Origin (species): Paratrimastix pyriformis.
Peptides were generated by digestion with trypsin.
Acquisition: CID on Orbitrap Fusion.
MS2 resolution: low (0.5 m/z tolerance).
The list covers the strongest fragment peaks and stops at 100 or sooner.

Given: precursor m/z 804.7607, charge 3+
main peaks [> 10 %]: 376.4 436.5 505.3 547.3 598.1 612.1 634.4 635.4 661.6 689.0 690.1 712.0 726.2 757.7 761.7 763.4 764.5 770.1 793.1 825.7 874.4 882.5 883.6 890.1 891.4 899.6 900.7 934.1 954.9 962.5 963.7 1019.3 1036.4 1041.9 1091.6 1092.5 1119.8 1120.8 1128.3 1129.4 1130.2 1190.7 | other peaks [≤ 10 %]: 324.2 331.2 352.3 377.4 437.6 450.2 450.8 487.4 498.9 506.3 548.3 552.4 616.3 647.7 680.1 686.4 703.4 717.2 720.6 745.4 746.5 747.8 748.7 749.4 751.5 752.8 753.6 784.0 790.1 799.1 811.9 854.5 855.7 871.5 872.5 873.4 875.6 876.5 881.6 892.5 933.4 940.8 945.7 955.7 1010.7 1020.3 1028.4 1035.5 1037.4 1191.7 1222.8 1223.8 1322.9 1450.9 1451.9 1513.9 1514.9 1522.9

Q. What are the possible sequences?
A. [TMT6plex]-TSERPVPPEVEAQEEEK[TMT6plex]
How sure: near certain
Could also be: none in contention

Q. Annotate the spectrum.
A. 331.2 b1, 352.3 b4(2+), 376.4 y1, 377.4 y1 isotope, 450.2 b6(2+), 487.4 y2-18, 498.9 b7(2+), 505.3 y2, 506.3 y2 isotope, 547.3 b3 or b8(2+), 612.1 b9(2+), 616.3 y3-18, 634.4 y3, 635.4 y3 isotope, 661.6 b10(2+), 686.4 b4-17, 703.4 b4, 726.2 b11(2+), 745.4 y4-18, 757.7 y11(2+), 761.7 b12(2+), 763.4 y4, 764.5 y4 isotope, 799.1 prec-18(3+), 825.7 b13(2+), 871.5 a6, 873.4 y5-18, 874.4 y5-17, 875.6 y5-17 isotope, 882.5 b6-17, 883.6 b6-17 isotope, 890.1 b14(2+), 891.4 y5, 892.5 y5 isotope, 899.6 b6, 900.7 b6 isotope, 933.4 y14(2+), 954.9 b15(2+), 962.5 y6, 1019.3 b16(2+), 1041.9 y16(2+), 1091.6 y7, 1190.7 y8, 1191.7 y8 isotope, 1222.8 b9, 1223.8 b9 isotope, 1450.9 b11, 1451.9 b11 isotope, 1513.9 y11

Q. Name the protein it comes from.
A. TPR-like protein (PAPYR_1346, A0ABQ8USR8), residues 7 to 23.

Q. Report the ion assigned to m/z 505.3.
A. Ion y2 is the peak at m/z 505.3: the last 2 residues (EK), charge 1+.